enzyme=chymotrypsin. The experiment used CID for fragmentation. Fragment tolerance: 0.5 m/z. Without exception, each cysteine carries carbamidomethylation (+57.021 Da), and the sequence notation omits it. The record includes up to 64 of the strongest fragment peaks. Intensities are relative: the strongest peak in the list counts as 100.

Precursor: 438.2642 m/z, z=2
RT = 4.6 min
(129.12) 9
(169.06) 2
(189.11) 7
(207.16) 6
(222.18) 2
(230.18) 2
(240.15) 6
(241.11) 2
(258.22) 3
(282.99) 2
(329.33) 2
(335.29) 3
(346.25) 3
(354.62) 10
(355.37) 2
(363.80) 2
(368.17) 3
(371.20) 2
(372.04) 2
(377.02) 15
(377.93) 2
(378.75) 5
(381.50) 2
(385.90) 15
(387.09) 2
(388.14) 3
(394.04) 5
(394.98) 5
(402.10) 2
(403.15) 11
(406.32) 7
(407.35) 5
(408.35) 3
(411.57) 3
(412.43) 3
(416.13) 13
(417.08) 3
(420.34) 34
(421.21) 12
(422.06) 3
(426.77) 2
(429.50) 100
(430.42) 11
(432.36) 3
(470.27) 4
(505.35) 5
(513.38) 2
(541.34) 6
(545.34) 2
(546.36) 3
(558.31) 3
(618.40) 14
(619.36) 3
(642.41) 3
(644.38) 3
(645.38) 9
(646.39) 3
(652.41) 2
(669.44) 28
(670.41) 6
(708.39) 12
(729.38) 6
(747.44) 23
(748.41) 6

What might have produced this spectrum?
KELVAKTS
Reliability: near certain

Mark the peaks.
207.16 is y2, 335.29 is y3, 406.32 is y4, 505.35 is y5, 618.40 is y6, 747.44 is y7, 258.22 is b2, 371.20 is b3, 470.27 is b4, 541.34 is b5, 669.44 is b6, 385.90 is b7++, 189.11 is y2-H2O, 388.14 is y4-H2O, 729.38 is y7-H2O, 240.15 is b2-H2O, 652.41 is b6-NH3, 230.18 is a2, 429.50 is prec-H2O++, 619.36 is y6 isotope, 670.41 is b6 isotope, 748.41 is y7 isotope